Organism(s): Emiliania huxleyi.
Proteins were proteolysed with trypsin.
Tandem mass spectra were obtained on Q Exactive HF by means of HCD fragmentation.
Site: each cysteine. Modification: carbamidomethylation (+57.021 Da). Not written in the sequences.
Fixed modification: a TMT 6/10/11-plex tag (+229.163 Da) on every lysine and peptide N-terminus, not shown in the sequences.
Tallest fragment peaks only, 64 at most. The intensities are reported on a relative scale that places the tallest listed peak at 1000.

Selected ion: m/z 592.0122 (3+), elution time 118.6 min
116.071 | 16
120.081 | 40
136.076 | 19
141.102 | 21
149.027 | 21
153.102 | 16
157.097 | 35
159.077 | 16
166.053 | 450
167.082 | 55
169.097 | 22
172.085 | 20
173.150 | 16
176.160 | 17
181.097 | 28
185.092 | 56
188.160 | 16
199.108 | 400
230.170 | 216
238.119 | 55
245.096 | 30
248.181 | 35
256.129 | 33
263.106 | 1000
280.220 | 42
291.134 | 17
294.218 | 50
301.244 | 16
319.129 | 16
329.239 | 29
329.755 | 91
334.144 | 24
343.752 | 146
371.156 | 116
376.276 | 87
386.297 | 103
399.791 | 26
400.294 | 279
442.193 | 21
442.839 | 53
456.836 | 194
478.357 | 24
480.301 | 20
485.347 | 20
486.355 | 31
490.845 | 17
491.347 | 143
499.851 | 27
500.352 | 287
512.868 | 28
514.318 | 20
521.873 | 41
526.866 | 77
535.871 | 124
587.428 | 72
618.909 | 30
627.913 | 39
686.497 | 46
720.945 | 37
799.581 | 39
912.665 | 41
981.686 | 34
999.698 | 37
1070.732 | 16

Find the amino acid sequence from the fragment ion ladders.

With a charge of 3+, the precursor at m/z 592.0122 amounts to 1773.015 Da as a neutral molecule.

y ions, from the C-terminus, starting at water plus a proton (19.018):
y1 166.053: +147.035 = M(+15.99)
y2 263.106: +97.053 = P
y3 334.144: +71.038 = A
Delta (MH+ - last y): 1439.88 = a gap, left open

b ions read from the N-terminal end; the starting point is a proton (1.007):
b1 587.428: +586.421 = K(+229.16) with the terminal +229.16
b2 686.497: +99.069 = V
b3 799.581: +113.084 = L/I
b4 912.665: +113.084 = L/I
b5 999.698: +87.033 = S
b6 1070.732: +71.034 = A

Across the two ladders, b 1070.732 to the complement of y 334.144: 370.15 = a gap, left open

Sequence with mass gaps: KVLLSA(370.15 Da)APM[Oxidation]. Any L could be I.

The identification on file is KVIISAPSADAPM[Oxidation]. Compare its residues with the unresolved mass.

370.15: PSAD, 370.149 by calculation
The whole peptide comes to 1773.011 Da, against 1773.015 measured.

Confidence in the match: very high
Identified fragments: y1 at 166.053 | y2 at 263.106 | y3 at 334.144 | b1 at 587.428 | b1(2+) at 294.218 | b2 at 686.497 | b2(2+) at 343.752 | b3 at 799.581 | b3(2+) at 400.294 | b4 at 912.665 | b4(2+) at 456.836 | b5 at 999.698 | b5(2+) at 500.352 | b6 at 1070.732 | b6(2+) at 535.871 | b8(2+) at 627.913 | b10(2+) at 720.945 | y2-64 at 199.108 | y2-18 at 245.096 | b5-18 at 981.686 | b5-18(2+) at 491.347 | b6-18(2+) at 526.866 | b8-18(2+) at 618.909 | int AP-28 at 141.102 | int PS-28 at 157.097 | int SA at 159.077 | int PS-18 at 167.082 | int AP at 169.097 | int PS at 185.092 | int SAP-18 at 238.119 | int SAP at 256.129 | int PSAD at 371.156 | int PSADA at 442.193 | cleaved tag at 230.170